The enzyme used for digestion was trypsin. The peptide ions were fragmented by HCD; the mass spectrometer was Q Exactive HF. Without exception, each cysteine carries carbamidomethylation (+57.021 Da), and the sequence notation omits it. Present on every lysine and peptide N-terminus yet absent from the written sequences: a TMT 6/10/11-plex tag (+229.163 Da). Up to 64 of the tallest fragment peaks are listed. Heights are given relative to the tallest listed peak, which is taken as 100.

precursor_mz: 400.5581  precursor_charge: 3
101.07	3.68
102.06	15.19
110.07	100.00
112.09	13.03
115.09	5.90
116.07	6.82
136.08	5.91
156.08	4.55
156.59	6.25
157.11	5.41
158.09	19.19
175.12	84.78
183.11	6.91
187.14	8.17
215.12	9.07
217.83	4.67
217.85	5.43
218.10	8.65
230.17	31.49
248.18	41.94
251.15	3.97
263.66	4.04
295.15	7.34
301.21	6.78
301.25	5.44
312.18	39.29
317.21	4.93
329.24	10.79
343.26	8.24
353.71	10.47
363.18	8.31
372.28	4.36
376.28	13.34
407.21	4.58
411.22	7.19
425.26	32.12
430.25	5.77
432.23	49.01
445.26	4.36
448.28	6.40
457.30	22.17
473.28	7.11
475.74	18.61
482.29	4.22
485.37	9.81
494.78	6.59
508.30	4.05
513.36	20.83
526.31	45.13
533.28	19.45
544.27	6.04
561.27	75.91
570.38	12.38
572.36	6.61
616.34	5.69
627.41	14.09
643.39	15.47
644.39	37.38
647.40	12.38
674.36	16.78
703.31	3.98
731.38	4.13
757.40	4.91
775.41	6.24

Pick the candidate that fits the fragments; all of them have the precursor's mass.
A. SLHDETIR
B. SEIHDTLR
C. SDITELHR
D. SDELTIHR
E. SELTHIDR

D, namely SDELTIHR. Matched b and y ions by option: 2 for A, 2 for B, 7 for C, 11 for D and 2 for E.

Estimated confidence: 99%
Matched peaks: 175.12 (y1), 312.18 (y2), 156.59 (y2^2), 425.26 (y3), 526.31 (y4), 263.66 (y4^2), 317.21 (b1), 432.23 (b2), 561.27 (b3), 674.36 (b4), 775.41 (b5), 157.11 (y1-18), 158.09 (y1-17), 295.15 (y2-17), 508.30 (y4-18), 757.40 (b5-18), 533.28 (a3), 251.15 (int IH), 102.06 (imm E), 110.07 (imm H), 112.09 (imm R-17), 230.17 (intact tag)